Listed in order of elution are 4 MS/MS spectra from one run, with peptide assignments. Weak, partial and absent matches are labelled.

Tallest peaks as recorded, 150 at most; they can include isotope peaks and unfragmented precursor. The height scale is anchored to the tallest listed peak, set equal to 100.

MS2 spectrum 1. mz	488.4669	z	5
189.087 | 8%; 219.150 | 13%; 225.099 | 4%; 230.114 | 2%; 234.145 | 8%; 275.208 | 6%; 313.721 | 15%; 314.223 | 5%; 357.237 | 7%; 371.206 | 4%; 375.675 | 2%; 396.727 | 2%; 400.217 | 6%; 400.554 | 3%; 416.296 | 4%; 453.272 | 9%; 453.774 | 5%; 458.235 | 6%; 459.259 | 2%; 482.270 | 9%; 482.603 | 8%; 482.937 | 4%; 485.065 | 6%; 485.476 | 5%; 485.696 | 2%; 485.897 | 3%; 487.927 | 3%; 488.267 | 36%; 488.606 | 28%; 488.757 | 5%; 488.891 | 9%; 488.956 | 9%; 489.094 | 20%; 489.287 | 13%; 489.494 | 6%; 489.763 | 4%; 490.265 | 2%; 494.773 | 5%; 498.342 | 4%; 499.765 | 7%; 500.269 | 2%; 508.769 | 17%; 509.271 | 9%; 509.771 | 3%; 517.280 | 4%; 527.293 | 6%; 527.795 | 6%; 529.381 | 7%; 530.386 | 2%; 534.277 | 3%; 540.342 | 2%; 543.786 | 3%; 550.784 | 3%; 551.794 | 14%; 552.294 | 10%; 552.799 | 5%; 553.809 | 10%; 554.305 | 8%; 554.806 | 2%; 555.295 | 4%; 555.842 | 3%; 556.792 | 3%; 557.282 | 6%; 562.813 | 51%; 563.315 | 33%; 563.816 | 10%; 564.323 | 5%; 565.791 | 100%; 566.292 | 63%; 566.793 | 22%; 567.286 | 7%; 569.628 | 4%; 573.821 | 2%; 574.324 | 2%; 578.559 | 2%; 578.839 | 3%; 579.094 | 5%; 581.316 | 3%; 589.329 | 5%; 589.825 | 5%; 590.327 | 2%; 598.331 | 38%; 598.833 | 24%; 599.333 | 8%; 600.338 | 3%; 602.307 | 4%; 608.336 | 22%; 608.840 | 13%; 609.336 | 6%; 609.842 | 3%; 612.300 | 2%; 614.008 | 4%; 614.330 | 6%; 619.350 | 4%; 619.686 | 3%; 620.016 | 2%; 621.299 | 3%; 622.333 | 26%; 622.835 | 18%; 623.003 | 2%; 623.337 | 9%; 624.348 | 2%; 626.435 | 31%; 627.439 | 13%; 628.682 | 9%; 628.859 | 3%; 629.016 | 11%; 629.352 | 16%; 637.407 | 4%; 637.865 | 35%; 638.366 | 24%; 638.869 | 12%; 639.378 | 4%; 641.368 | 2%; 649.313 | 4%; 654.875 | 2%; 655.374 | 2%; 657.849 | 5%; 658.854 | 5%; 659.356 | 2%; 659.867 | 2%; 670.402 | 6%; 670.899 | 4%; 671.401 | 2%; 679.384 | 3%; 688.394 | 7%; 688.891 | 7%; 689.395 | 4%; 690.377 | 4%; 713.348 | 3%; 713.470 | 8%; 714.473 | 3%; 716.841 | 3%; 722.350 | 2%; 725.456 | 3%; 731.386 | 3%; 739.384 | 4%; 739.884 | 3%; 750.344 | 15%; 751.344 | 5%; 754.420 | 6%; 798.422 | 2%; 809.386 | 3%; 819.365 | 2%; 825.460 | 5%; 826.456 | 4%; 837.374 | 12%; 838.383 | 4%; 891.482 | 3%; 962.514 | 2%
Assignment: SSLRMRTPSNLAAARLTGPSHSK - 99%
Theoretical neutral mass: 2437.2972 Da | Measured neutral mass: 2437.298 Da
Identified fragments: 225.099 -> int(SH), 234.145 -> y2, 371.206 -> y3, 458.235 -> y4, 485.065 -> prec-NH3^5, 488.267 -> int(SLRM), 499.765 -> b9-H2O++, 500.269 -> b9-H2O++ isotope, 508.769 -> b9++, 509.271 -> b9++ isotope, 509.771 -> b9++ 2nd isotope, 527.293 -> y10++, 527.795 -> y10++ isotope, 553.809 -> y11-H2O++, 555.295 -> y5, 556.792 -> b10-H2O++, 557.282 -> b5-H2O, 562.813 -> y11++, 563.315 -> y11++ isotope, 563.816 -> y11++ 2nd isotope, 564.323 -> y11++ 3rd isotope, 565.791 -> b10++, 566.292 -> b10++ isotope, 566.793 -> b10++ 2nd isotope, 589.329 -> y12-H2O++, 589.825 -> y12-NH3++, 590.327 -> y12-NH3++ isotope, 598.331 -> y12++, 598.833 -> y12++ isotope, 599.333 -> y12++ 2nd isotope, 612.300 -> y6, 622.333 -> b11++, 622.835 -> b11++ isotope, 623.337 -> b11++ 2nd isotope, 628.682 -> b18+++, 629.016 -> b18+++ isotope, 629.352 -> b18+++ 2nd isotope, 654.875 -> y13++, 655.374 -> y13++ isotope, 657.849 -> b12++, 713.348 -> y7, 731.386 -> b6, 798.422 -> b15-NH3++

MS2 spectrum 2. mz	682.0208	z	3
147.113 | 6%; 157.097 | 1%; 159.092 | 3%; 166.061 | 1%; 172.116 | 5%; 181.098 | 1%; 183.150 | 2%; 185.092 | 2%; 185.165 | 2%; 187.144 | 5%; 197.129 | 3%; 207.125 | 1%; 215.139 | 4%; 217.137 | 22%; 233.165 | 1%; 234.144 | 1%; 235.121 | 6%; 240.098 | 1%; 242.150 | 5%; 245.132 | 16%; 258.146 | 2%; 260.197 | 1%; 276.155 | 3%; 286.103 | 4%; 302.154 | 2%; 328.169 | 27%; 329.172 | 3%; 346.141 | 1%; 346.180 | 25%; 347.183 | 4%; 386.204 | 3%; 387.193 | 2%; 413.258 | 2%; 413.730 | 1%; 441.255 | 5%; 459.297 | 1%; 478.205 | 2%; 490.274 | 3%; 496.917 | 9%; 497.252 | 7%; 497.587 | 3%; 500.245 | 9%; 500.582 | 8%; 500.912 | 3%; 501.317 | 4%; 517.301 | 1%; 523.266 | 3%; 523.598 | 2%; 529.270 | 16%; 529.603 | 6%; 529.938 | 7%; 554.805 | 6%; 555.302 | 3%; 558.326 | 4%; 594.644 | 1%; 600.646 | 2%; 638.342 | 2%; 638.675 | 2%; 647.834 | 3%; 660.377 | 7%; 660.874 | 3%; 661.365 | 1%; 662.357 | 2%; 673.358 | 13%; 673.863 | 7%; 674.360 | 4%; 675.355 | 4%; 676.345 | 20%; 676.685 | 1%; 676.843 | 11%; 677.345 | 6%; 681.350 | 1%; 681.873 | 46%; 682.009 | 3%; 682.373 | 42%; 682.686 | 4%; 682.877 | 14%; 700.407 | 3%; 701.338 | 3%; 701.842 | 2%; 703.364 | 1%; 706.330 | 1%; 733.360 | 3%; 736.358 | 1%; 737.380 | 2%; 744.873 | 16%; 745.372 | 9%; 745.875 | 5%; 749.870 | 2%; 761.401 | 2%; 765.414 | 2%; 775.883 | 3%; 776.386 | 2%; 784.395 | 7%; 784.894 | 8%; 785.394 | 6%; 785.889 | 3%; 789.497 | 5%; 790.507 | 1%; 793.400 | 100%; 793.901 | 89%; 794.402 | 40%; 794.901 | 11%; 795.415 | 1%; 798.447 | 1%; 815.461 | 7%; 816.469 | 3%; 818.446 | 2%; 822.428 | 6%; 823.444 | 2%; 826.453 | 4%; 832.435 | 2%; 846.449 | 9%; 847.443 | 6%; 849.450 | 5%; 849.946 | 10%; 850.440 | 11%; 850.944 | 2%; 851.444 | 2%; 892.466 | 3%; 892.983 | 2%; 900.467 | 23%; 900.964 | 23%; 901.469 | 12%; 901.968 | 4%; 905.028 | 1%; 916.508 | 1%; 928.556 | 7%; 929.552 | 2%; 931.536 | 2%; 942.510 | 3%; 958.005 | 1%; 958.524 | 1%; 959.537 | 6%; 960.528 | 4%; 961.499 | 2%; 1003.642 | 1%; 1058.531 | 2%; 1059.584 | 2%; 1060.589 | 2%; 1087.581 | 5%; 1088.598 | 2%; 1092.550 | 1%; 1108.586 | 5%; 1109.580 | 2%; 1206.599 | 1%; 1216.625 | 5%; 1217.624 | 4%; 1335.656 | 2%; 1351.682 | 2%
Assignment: MLTLPHGADEVYILRC(+57.02)R - 99%
Theoretical neutral mass: 2043.0394 Da | Measured neutral mass: 2043.041 Da
Identified fragments: 187.144 -> int(LT-CO), 197.129 -> int(LT-H2O), 207.125 -> int(PH-CO), 215.139 -> int(LT), 217.137 -> a2, 235.121 -> int(PH), 245.132 -> b2, 328.169 -> b3-H2O, 329.172 -> b3-H2O isotope, 346.180 -> b3, 347.183 -> b3 isotope, 441.255 -> b4-H2O, 478.205 -> int(PHGAD), 554.805 -> y8++, 555.302 -> y8++ isotope, 600.646 -> y15+++, 638.342 -> y16+++, 638.675 -> y16+++ isotope, 647.834 -> y10++, 676.345 -> y11++, 676.843 -> y11++ isotope, 677.345 -> y11++ 2nd isotope, 736.358 -> y12-NH3++, 744.873 -> y12++, 745.372 -> y12++ isotope, 745.875 -> y12++ 2nd isotope, 784.395 -> y13-H2O++, 784.894 -> y13-NH3++, 785.394 -> y13-NH3++ isotope, 785.889 -> y13-NH3++ 2nd isotope, 793.400 -> y13++, 793.901 -> y13++ isotope, 794.402 -> y13++ 2nd isotope, 794.901 -> y13++ 3rd isotope, 846.449 -> b15-H2O++, 849.946 -> y14++, 900.467 -> y15++, 900.964 -> y15++ isotope, 901.469 -> y15++ 2nd isotope, 901.968 -> y15++ 3rd isotope, 1108.586 -> y8, 1109.580 -> y8 isotope, 1206.599 -> y9-NH3, 1351.682 -> y11

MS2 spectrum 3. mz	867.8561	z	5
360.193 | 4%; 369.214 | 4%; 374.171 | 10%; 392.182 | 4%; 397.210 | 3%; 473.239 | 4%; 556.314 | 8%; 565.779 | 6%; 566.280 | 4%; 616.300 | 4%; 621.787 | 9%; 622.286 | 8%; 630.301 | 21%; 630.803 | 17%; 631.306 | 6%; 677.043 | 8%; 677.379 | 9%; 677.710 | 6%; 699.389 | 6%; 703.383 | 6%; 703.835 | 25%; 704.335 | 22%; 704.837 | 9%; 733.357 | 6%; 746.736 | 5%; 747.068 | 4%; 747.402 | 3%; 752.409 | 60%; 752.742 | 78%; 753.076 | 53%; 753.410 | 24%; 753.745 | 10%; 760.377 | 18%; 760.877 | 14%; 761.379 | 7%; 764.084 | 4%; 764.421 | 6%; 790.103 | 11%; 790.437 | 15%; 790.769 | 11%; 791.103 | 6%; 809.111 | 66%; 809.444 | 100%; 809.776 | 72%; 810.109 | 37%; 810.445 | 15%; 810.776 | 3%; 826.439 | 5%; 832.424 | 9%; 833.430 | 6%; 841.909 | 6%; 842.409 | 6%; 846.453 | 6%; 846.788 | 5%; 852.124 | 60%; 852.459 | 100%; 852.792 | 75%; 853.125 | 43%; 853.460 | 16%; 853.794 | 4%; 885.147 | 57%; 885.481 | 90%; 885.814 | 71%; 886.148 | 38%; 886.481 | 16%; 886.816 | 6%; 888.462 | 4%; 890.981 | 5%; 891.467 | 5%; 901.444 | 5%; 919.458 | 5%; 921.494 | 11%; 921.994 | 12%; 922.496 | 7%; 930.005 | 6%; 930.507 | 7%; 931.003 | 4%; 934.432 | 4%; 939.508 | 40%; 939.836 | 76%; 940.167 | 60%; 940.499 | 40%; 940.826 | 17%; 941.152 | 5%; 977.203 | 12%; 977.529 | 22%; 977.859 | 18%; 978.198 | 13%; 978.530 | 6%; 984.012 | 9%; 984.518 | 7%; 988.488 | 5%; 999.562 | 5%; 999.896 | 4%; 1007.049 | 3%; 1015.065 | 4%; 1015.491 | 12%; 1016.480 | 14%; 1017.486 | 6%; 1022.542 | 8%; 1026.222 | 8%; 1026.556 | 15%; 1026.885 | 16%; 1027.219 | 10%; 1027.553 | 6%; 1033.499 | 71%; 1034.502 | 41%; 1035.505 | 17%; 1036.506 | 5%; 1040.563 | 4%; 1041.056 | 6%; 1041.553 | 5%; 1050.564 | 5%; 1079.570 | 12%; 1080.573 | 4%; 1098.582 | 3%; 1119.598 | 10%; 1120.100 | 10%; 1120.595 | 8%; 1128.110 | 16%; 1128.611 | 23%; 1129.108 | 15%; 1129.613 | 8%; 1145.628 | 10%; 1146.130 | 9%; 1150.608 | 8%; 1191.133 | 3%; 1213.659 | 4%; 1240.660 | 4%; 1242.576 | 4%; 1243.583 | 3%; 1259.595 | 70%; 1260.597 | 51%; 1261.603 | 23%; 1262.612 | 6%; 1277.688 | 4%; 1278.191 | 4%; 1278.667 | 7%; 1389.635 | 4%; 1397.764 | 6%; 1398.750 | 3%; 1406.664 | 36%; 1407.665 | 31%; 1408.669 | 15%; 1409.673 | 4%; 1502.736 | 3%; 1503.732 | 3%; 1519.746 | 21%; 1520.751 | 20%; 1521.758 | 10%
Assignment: VPYPVFESNPEFLYVEGLPEGIPFRSPTWFGIPRLER - 70%; alternatively PVYPVFESNPEFLYVEGLPEGIPFRSPTWFGIPRLER - 25%
Measured neutral mass: 4334.244 Da
Identified fragments, assuming the first: 360.193 -> b3, 374.171 -> int(PEF), 392.182 -> int(YVE), 397.210 -> int(EGLP), 473.239 -> int(PVFE), 556.314 -> b5, 677.043 -> y17+++, 677.379 -> y17+++ isotope, 677.710 -> y17+++ 2nd isotope, 703.383 -> b6, 733.357 -> int(PYPVFE), 752.409 -> y19+++, 752.742 -> y19+++ isotope, 753.076 -> y19+++ 2nd isotope, 753.410 -> y19+++ 3rd isotope, 790.103 -> y20+++, 790.437 -> y20+++ isotope, 790.769 -> y20+++ 2nd isotope, 791.103 -> y20+++ 3rd isotope, 809.111 -> y21+++, 809.444 -> y21+++ isotope, 809.776 -> y21+++ 2nd isotope, 810.109 -> y21+++ 3rd isotope, 832.424 -> b7, 833.430 -> b7 isotope, 852.124 -> y22+++, 852.459 -> y22+++ isotope, 852.792 -> y22+++ 2nd isotope, 853.125 -> y22+++ 3rd isotope, 885.147 -> y23+++, 885.481 -> y23+++ isotope, 885.814 -> y23+++ 2nd isotope, 886.148 -> y23+++ 3rd isotope, 891.467 -> a8, 901.444 -> b8-H2O, 919.458 -> b8, 921.494 -> y15-NH3++, 921.994 -> y15-NH3++ isotope, 922.496 -> y15-NH3++ 2nd isotope, 930.005 -> y15++, 930.507 -> y15++ isotope, 931.003 -> y15++ 2nd isotope, 939.508 -> y24+++, 939.836 -> y24+++ isotope, 940.167 -> y24+++ 2nd isotope, 940.499 -> y24+++ 3rd isotope, 977.203 -> y25+++, 1015.065 -> y17++, 1015.491 -> b9-H2O, 1016.480 -> b9-NH3, 1017.486 -> b9-NH3 isotope, 1026.222 -> y26+++, 1026.556 -> y26+++ isotope, 1026.885 -> y26+++ 2nd isotope, 1027.219 -> y26+++ 3rd isotope, 1033.499 -> b9, 1034.502 -> b9 isotope, 1035.505 -> b9 2nd isotope, 1036.506 -> b9 3rd isotope, 1119.598 -> y19-NH3++, 1120.100 -> y19-NH3++ isotope, 1120.595 -> y19-NH3++ 2nd isotope, 1128.110 -> y19++, 1128.611 -> y19++ isotope, 1129.108 -> y19++ 2nd isotope, 1129.613 -> y19++ 3rd isotope, 1242.576 -> b11-NH3, 1243.583 -> b11-NH3 isotope, 1259.595 -> b11, 1260.597 -> b11 isotope, 1261.603 -> b11 2nd isotope, 1262.612 -> b11 3rd isotope, 1277.688 -> y22++, 1278.191 -> y22++ isotope, 1389.635 -> b12-NH3, 1406.664 -> b12, 1407.665 -> b12 isotope, 1408.669 -> b12 2nd isotope, 1409.673 -> b12 3rd isotope, 1519.746 -> b13, 1520.751 -> b13 isotope, 1521.758 -> b13 2nd isotope

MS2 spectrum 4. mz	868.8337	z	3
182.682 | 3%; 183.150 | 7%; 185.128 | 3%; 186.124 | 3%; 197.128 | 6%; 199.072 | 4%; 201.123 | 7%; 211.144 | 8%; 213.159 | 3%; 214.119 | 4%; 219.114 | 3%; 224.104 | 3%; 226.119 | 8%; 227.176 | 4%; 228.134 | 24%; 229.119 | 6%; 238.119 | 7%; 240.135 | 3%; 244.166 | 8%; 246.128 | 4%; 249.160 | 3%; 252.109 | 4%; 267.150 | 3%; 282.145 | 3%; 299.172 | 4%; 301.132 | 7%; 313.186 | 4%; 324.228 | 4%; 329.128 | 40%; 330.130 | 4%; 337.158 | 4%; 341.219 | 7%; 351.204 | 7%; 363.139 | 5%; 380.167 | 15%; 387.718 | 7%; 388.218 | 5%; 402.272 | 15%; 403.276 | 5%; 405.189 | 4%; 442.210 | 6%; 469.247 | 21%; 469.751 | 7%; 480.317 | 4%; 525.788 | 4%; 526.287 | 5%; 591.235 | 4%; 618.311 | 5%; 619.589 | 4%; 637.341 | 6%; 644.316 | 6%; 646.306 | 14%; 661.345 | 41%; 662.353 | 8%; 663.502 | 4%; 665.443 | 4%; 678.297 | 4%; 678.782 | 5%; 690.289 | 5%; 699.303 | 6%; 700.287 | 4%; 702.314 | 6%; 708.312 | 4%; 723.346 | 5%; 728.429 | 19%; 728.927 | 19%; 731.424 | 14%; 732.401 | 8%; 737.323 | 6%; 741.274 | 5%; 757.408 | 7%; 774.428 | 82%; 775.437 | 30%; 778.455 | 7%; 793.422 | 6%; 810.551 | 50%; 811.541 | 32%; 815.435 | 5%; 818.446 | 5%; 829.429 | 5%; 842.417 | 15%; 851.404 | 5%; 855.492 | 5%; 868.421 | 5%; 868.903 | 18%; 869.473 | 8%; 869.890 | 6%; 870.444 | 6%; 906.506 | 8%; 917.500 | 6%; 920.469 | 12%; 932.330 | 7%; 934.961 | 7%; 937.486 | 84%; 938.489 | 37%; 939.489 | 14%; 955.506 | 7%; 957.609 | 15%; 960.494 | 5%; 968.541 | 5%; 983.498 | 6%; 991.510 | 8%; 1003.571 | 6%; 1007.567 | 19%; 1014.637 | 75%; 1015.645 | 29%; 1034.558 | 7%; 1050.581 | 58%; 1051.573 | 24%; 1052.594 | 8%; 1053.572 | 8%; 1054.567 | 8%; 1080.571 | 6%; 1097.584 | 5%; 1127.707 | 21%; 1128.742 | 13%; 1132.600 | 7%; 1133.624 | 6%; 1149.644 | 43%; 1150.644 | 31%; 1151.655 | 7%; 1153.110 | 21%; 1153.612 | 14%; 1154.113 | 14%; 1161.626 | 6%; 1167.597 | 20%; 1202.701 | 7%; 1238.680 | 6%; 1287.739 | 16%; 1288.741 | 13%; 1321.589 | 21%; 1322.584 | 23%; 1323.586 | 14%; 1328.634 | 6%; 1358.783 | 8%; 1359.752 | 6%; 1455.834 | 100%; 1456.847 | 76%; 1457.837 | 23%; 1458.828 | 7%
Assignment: (+43.01)-HAQPALLYLVPAC(+57.02)IGFPVLVALAK - 99%
Theoretical neutral mass: 2603.4662 Da | Measured neutral mass: 2603.479 Da
Identified fragments: 185.128 -> int(AL), 197.128 -> int(VP), 201.123 -> y2-NH3, 213.159 -> int(LV), 226.119 -> int(QP), 227.176 -> int(LL), 252.109 -> b2, 329.128 -> int(PAC(+57.02)), 330.130 -> int(PAC(+57.02)) isotope, 363.139 -> b3-NH3, 380.167 -> b3, 387.718 -> b7++, 388.218 -> b7++ isotope, 402.272 -> y4, 403.276 -> y4 isotope, 442.210 -> int(PAC(+57.02)I), 469.247 -> b8++, 469.751 -> b8++ isotope, 480.317 -> int(PVLVA), 525.788 -> b9++, 526.287 -> b9++ isotope, 644.316 -> b6-NH3, 646.306 -> int(PAC(+57.02)IGF), 661.345 -> b6, 662.353 -> b6 isotope, 728.429 -> y14++, 728.927 -> y14++ isotope, 757.408 -> b7-NH3, 774.428 -> b7, 775.437 -> b7 isotope, 810.551 -> y8, 815.435 -> b15-H2O++, 920.469 -> b8-NH3, 937.486 -> b8, 938.489 -> b8 isotope, 939.489 -> b8 2nd isotope, 957.609 -> y9, 1014.637 -> y10, 1015.645 -> y10 isotope, 1050.581 -> b9, 1052.594 -> b19++, 1127.707 -> y11, 1132.600 -> b10-NH3, 1149.644 -> b10, 1150.644 -> b10 isotope, 1151.655 -> b10 2nd isotope, 1287.739 -> y12, 1288.741 -> y12 isotope, 1358.783 -> y13, 1455.834 -> y14, 1456.847 -> y14 isotope

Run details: The specimen is from Homo sapiens. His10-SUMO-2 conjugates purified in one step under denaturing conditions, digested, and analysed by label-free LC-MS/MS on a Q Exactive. Recorded for this sample: strain: U2OS; treatment: hydroxyurea; time: 24 h; extract: His10-SUMO-2 conjugate purification (denaturing). The proteins were cleaved with trypsin. Precursors were fragmented using HCD.